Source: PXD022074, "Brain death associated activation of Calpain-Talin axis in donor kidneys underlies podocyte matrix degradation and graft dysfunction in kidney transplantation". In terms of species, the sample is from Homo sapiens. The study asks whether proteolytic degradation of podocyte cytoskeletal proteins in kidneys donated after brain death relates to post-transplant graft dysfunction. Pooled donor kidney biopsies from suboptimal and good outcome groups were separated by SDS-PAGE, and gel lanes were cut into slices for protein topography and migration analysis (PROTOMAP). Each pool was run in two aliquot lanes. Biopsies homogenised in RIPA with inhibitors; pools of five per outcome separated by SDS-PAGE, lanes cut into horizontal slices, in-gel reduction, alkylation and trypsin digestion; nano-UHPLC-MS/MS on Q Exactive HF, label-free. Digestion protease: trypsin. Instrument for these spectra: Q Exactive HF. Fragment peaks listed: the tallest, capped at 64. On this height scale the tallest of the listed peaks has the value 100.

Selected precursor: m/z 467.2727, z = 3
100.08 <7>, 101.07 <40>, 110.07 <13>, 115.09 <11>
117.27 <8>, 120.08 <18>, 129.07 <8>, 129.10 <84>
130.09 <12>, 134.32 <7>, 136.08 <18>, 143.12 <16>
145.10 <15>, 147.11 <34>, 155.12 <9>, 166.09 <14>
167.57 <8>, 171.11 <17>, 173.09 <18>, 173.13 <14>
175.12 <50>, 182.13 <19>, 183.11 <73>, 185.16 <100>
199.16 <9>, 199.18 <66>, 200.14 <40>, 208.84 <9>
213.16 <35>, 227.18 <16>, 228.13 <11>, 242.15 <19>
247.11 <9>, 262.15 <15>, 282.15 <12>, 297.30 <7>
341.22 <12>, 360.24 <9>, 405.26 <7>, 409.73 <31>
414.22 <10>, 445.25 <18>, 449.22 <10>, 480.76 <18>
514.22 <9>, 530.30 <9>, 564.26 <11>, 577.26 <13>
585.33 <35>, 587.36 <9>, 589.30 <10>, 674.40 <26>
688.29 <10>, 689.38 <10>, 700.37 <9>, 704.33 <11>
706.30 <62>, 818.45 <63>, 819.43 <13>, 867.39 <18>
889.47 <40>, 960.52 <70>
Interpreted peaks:
- y(1) +R, 175.12
- y(2) +K[+57.0215], 360.24
- y(4) +NL, 587.36
- y(5) +S, 674.40
- y(7) +GS, 818.45
- y(7) 2+, 409.73
- y(8) +A, 889.47
- y(8) 2+, 445.25
- y(9) +A, 960.52
- y(9) 2+, 480.76
- y(10) 2+ +V, 530.30
- b(2) +VI, 213.16
- b(3) +Q, 341.22
- y(11)-H2O 2+, 585.33
- a(2), 185.16
- VAA internal, 242.15
- imm. Q, 101.07
Match: VIQVAAGSSNLK[+57.0215]R (good)
Modifications: carbamidomethylation on K12 | Molecular formula: C59H106N20O19 | Theoretical neutral mass: 1398.7943 Da | Precursor error: +1.4 ppm | Matched intensity: 42% | Protein: Aldehyde dehydrogenase, mitochondrial (ALDH2, P05091) | Species: Homo sapiens | Residues the ladder does not order: V1-I2, G7-S8, N10-L11